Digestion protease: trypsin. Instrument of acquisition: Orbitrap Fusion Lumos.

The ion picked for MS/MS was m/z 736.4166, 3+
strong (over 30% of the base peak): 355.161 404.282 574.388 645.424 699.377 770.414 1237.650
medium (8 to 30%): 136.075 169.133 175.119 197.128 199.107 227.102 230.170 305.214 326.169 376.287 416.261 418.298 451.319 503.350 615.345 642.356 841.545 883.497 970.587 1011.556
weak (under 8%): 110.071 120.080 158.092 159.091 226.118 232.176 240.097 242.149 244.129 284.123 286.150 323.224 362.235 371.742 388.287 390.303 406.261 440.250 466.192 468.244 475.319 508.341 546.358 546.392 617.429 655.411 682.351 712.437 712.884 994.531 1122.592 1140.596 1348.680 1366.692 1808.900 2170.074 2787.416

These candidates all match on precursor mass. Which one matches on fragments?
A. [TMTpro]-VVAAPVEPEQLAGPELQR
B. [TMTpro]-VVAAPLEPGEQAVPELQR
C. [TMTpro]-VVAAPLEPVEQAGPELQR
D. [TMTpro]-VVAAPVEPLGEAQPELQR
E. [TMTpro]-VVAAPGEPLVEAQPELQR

A

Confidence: 99%
Peak assignments: {"y(1)": 175.119, "y(3)": 416.261, "y(5)": 642.356, "y(6)": 699.377, "y(7)": 770.414, "y(8)": 883.497, "y(9)": 1011.556, "y(10)": 1140.596, "y(11)": 1237.650, "y(12)": 1366.692, "b(1)": 404.282, "b(2)": 503.350, "b(3)": 574.388, "b(4)": 645.424, "b(6)": 841.545, "b(7)": 970.587, "y(1)-NH3": 158.092, "y(2)-NH3": 286.150, "y(6)-NH3": 682.351, "y(9)-NH3": 994.531, "y(10)-H2O": 1122.592, "y(12)-H2O": 1348.680, "a(1)": 376.287, "a(3)": 546.392, "a(4)": 617.429, "internal PV-CO": 169.133, "internal PV": 197.128, "internal EP-CO": 199.107, "internal AGP": 226.118, "internal EP": 227.102, "internal QL": 242.149, "internal GPE": 284.123, "internal PVE": 326.169, "internal PEQ": 355.161, "internal PEQL": 468.244, "cleaved tag": 305.214}